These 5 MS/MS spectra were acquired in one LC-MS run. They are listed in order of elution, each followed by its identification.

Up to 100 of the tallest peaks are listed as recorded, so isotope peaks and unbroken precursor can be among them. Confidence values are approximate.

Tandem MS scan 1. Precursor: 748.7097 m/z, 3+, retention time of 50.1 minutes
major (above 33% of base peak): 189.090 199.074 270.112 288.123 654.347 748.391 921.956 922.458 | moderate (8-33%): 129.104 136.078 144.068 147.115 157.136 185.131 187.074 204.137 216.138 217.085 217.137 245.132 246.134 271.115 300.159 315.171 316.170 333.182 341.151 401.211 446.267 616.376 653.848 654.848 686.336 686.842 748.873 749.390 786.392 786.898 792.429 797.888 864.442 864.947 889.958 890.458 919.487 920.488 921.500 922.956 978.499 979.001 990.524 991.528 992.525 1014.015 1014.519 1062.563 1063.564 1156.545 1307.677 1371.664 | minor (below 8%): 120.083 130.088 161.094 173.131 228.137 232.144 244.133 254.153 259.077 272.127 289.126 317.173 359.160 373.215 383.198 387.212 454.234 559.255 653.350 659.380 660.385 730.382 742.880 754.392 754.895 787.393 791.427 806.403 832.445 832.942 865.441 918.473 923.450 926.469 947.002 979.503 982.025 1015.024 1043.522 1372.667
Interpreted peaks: y(1) +K at 147.115, y(2) +G at 204.137, y(3) +E at 333.182, y(4) +I at 446.267, y(6) +GI at 616.376, y(10) at 1156.545, y(12) +SK at 1371.664, y(12)++ at 686.336, y(13)++ +I at 742.880, y(14)++ +S at 786.392, y(16)++ +GV at 864.442, y(17)++ +D at 921.956, y(18)++ +I at 978.499, y(19)++ +A at 1014.015, b(2) +DT at 217.085, b(3) +A at 288.123, b(4) +I at 401.211, y(1)-H2O at 129.104, y(1)-NH3 at 130.088, y(3)-H2O at 315.171, y(14)-CH4SO++ at 754.392, y(16)-CH4SO++ at 832.445, y(17)-CH4SO++ at 889.958, y(19)-CH4SO++ at 982.025, b(2)-H2O at 199.074, b(3)-H2O at 270.112, b(4)-H2O at 383.198, a(2) at 189.090, a(4) at 373.215, int. AI-CO at 157.136, int. AI at 185.131, int. EG at 187.074, int. SK at 216.138, int. KD at 244.133, int. DGV at 272.127, int. AID at 300.159, int. KDD at 359.160, imm(Y) at 136.078, b(3)-H2O M+1 at 271.115, b(3) M+1 at 289.126, y(12)++ M+1 at 686.842, y(14)-CH4SO++ M+1 at 754.895, y(14)++ M+1 at 786.898, y(14)++ M+2 at 787.393, y(16)-CH4SO++ M+1 at 832.942, y(16)++ M+1 at 864.947, y(16)++ M+2 at 865.441, y(17)-CH4SO++ M+1 at 890.458, y(17)++ M+1 at 922.458, y(17)++ M+2 at 922.956, y(17)++ M+3 at 923.450, y(18)++ M+1 at 979.001, y(18)++ M+2 at 979.503, y(19)++ M+1 at 1014.519, y(19)++ M+2 at 1015.024, y(12) M+1 at 1372.667
Rank 1: DTAIDGVSISKDDYM[Oxidation]GIIEGK as its M+1 isotope [0.99]
Share of listed intensity explained: 61%; Measured neutral mass: 2243.107 Da (M+1 peak)

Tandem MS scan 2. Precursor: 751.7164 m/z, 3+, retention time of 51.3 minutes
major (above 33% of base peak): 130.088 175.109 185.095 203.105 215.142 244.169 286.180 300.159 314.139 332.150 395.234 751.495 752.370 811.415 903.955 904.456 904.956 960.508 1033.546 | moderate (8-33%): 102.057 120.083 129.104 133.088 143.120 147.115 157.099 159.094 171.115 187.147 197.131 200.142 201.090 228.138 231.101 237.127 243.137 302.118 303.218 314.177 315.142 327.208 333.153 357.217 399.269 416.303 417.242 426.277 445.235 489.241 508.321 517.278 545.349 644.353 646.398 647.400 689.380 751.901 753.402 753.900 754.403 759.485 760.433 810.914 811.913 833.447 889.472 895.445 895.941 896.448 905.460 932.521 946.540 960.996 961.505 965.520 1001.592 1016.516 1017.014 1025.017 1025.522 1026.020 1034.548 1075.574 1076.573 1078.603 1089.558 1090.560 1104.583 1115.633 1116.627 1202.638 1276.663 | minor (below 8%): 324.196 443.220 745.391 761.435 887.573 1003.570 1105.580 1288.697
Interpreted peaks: y(1) +K at 147.115, y(2) +R at 303.218, y(3) +I at 416.303, y(4) +E at 545.349, y(5) +T at 646.398, y(6) +L at 759.485, y(8) +NQ at 1001.592, y(9) +N at 1115.633, y(12)++ +ENF at 753.402, y(13)++ +D at 810.914, y(14)++ +W at 903.955, y(16)++ +EI at 1025.017, b(2) +TT at 203.105, b(3) +E at 332.150, b(4) +I at 445.235, y(1)-H2O at 129.104, y(1)-NH3 at 130.088, y(3)-NH3++ at 200.142, y(14)-NH3++ at 895.445, y(16)-NH3++ at 1016.516, b(2)-H2O at 185.095, b(3)-H2O at 314.139, a(2) at 175.109, a(4) at 417.242, imm(E) at 102.057, imm(F) at 120.083, imm(W) at 159.094, b(3)-H2O M+1 at 315.142, b(3) M+1 at 333.153, y(5) M+1 at 647.400, y(12)++ M+1 at 753.900, y(12)++ M+2 at 754.403, y(13)++ M+1 at 811.415, y(13)++ M+2 at 811.913, y(14)-NH3++ M+1 at 895.941, y(14)-NH3++ M+2 at 896.448, y(14)++ M+1 at 904.456, y(14)++ M+2 at 904.956, y(14)++ M+3 at 905.460, y(16)-NH3++ M+1 at 1017.014, y(16)++ M+1 at 1025.522, y(16)++ M+2 at 1026.020, y(9) M+1 at 1116.627
Rank 1: TTEIWDENFNNQLTEIRK as its M+2 isotope [0.99]
Share of listed intensity explained: 46%; Protein: Class I SAM-dependent methyltransferase (CKN69_03590, A0A2R7ZTL5); Measured neutral mass: 2252.127 Da (M+2 peak)

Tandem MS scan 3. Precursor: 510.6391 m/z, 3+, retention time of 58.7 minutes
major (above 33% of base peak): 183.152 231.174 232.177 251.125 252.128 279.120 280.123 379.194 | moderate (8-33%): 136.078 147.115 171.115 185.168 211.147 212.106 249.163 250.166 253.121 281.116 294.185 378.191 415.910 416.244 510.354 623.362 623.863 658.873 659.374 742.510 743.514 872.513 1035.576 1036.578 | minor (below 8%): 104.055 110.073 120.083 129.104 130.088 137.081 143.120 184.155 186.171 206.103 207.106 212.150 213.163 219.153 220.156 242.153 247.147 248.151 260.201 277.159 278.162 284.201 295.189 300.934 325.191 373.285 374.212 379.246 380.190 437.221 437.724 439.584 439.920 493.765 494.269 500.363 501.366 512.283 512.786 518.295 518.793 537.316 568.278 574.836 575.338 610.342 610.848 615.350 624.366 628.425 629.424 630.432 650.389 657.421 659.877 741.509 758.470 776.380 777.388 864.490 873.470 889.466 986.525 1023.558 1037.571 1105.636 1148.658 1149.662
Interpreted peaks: y(1) +K at 147.115, y(2) +F at 294.185, y(4) +KD at 537.316, y(5) +I at 650.389, y(7) +DV at 864.490, y(9) +LQ at 1105.636, y(10)++ +N at 610.342, y(11)++ +P at 658.873, y(11)+++ at 439.584, b(2) +VI at 213.163, y(1)-H2O at 129.104, y(1)-NH3 at 130.088, y(2)-NH3 at 277.159, a(2) at 185.168, imm(F) at 120.083, a(2) M+1 at 186.171, y(2) M+1 at 295.189, y(11)+++ M+1 at 439.920, y(10)++ M+1 at 610.848, y(11)++ M+1 at 659.374, y(11)++ M+2 at 659.877
Rank 1: VIPNLQDVIKDFK as its M+1 isotope [0.90]
Share of listed intensity explained: 15%; Protein: Lipid II isoglutaminyl synthase (glutamine-hydrolyzing) subunit MurT (murT, A0A5F0MXP9); Measured neutral mass: 1528.895 Da (M+1 peak)

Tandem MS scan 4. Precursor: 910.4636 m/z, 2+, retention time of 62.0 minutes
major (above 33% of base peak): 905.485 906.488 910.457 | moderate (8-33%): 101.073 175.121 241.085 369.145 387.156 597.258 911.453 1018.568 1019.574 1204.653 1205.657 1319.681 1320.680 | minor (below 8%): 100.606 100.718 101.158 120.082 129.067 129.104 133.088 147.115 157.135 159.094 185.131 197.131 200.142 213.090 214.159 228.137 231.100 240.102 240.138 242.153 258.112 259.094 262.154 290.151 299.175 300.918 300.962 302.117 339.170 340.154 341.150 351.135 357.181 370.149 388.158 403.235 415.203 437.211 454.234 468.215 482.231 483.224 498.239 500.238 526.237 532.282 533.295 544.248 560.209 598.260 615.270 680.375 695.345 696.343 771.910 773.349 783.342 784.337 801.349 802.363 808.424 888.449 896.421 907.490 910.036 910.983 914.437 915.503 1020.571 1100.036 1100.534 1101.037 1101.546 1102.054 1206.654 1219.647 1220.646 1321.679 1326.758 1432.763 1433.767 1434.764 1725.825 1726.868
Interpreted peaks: y(1) +R at 175.121, y(2) +D at 290.151, y(3) +I at 403.235, y(4) +E at 532.282, y(5) +Y at 695.345, y(6) +L at 808.424, y(7) +P at 905.485, y(8) +L at 1018.568, y(9) +W at 1204.653, y(10) +D at 1319.681, y(11) +I at 1432.763, b(2) +EE at 259.094, b(3) +Q at 387.156, b(4) +I at 500.238, b(5) +D at 615.270, b(6) +W at 801.349, b(7) +L at 914.437, y(7)-NH3 at 888.449, y(12)-H2O++ at 771.910, b(2)-H2O at 241.085, b(3)-H2O at 369.145, b(4)-H2O at 482.231, b(5)-H2O at 597.258, b(6)-H2O at 783.342, b(7)-H2O at 896.421, a(2) at 231.100, int. QI-CO at 214.159, int. EQ-H2O at 240.102, int. QI at 242.153, int. EQ at 258.112, int. DW at 302.117, int. QID at 357.181, int. IDW at 415.203, imm(Q) at 101.073, imm(W) at 159.094, b(3)-H2O M+1 at 370.149, b(3) M+1 at 388.158, b(5)-H2O M+1 at 598.260, y(5) M+1 at 696.343, y(7) M+1 at 906.488, y(7) M+2 at 907.490, y(8) M+1 at 1019.574, y(8) M+2 at 1020.571, y(9) M+1 at 1205.657, y(9) M+2 at 1206.654, y(10) M+1 at 1320.680, y(10) M+2 at 1321.679, y(11) M+1 at 1433.767, y(11) M+2 at 1434.764
Rank 1: EEQIDWLPLYEIDR as its M+1 isotope [0.99]
Share of listed intensity explained: 67%; Measured neutral mass: 1818.913 Da (M+1 peak)

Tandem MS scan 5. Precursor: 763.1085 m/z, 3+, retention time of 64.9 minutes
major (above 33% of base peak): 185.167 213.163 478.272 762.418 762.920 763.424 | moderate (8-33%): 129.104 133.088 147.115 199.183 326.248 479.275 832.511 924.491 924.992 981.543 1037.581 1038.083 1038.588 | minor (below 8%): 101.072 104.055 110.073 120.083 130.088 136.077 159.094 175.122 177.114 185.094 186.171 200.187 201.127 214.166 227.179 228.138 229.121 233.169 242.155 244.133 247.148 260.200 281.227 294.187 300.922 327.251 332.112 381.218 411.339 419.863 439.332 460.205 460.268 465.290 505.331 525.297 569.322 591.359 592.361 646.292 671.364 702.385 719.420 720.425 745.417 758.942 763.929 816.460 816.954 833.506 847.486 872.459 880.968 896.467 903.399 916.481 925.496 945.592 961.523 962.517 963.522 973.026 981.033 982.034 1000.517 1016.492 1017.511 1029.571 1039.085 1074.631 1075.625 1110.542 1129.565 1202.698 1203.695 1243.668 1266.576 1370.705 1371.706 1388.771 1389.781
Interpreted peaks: y(1) +K at 147.115, y(2) +F at 294.187, y(3) +S at 381.218, y(4) +P at 478.272, y(5) +I at 591.359, y(6) +Q at 719.420, y(7) +L at 832.511, y(8) +L at 945.592, y(9) +E at 1074.631, y(10) +Q at 1202.698, y(11) +W at 1388.771, y(12)++ +K at 758.942, y(13)++ +D at 816.460, y(14)++ +E at 880.968, y(15)++ +S at 924.491, y(16)++ +I at 981.033, y(17)++ +L at 1037.581, b(2) +LV at 213.163, b(3) +L at 326.248, b(4) +I at 439.332, b(11)++ at 671.364, y(1)-H2O at 129.104, y(1)-NH3 at 130.088, y(4)-H2O at 460.268, y(6)-NH3 at 702.385, y(14)-NH3++ at 872.459, a(2) at 185.167, a(4) at 411.339, int. PS at 185.094, int. LI-CO at 199.183, int. IS at 201.127, int. LI at 227.179, int. LQ at 242.155, int. DK at 244.133, int. SED at 332.112, imm(Q) at 101.072, imm(F) at 120.083, imm(W) at 159.094, a(2) M+1 at 186.171, int. LI-CO M+1 at 200.187, b(2) M+1 at 214.166, b(3) M+1 at 327.251, y(4) M+1 at 479.275, y(5) M+1 at 592.361, y(6) M+1 at 720.425, y(15)++ M+1 at 924.992, y(15)++ M+2 at 925.496, y(17)++ M+1 at 1038.083, y(17)++ M+2 at 1038.588, y(17)++ M+3 at 1039.085, y(10) M+1 at 1203.695, y(11) M+1 at 1389.781
Rank 1: LVLISEDKWQELLQIPSFK as its M+1 isotope [0.99]
Share of listed intensity explained: 54%; Protein: Oligoendopeptidase (CKN69_12740, A0A7Z8CXG3); Measured neutral mass: 2286.304 Da (M+1 peak)

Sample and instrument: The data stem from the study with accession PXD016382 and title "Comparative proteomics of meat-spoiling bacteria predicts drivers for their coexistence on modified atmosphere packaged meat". Experimental condition: material: bacterial cells; medium: meat simulation medium; time: exponential growth phase. Digest: trypsin. Acquired on Q Exactive HF-X with HCD.